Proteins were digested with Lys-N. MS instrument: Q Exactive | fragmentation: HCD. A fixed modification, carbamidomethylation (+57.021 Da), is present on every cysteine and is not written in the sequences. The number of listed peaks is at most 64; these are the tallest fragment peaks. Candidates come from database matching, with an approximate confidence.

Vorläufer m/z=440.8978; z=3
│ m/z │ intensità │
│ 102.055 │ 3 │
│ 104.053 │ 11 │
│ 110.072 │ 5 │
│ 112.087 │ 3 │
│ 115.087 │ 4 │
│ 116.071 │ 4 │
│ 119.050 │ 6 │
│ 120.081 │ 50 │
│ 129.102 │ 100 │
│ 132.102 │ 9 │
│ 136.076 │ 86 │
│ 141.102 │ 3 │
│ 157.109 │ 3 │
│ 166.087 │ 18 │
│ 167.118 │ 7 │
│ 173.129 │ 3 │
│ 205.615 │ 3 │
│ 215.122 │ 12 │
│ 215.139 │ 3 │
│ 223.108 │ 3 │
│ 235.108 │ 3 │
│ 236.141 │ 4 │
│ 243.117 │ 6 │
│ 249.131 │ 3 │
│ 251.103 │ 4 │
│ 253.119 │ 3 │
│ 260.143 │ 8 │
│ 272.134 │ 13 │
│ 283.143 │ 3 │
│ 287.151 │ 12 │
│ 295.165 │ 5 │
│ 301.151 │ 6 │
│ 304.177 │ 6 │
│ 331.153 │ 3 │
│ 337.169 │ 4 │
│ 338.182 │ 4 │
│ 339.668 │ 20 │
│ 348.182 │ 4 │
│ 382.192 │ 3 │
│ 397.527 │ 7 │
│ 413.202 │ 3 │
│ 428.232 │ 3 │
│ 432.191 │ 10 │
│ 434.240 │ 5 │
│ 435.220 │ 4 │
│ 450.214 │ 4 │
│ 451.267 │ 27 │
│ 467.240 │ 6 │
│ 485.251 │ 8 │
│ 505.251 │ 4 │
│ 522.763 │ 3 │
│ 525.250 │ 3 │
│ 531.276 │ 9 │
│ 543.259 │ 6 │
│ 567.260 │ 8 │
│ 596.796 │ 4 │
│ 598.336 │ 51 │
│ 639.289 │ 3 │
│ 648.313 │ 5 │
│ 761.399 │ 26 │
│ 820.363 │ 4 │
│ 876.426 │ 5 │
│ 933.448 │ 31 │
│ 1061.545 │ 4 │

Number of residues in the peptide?
Peptide length = 10 residues.

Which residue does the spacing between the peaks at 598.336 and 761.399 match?
The peaks are 163.063 apart, matching tyrosine (Y) with residue mass 163.063.

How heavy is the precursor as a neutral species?
With 1.00728 as the proton mass, (m/z − 1.00728) × 3 = 1319.672 Da.

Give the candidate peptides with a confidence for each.
1) KMKGDYFRYL (confident, 99%)

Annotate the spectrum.
104.053  M immonium
112.087  R-NH3 immonium
120.081  F immonium
132.102  y1
136.076  Y immonium
243.117  b2-NH3
260.143  b2
272.134  b5-NH3++
295.165  y2
301.151  internal KGD
304.177  internal FR
428.232  b4-NH3
432.191  internal MKGD
434.240  y3-NH3
435.220  p-NH3+++
451.267  y3
467.240  internal YFR
505.251  b8-NH3++
522.763  y8-NH3++
531.276  y8++
543.259  b5-NH3
596.796  y9++
598.336  y4
761.399  y5
876.426  y6
933.448  y7
1061.545  y8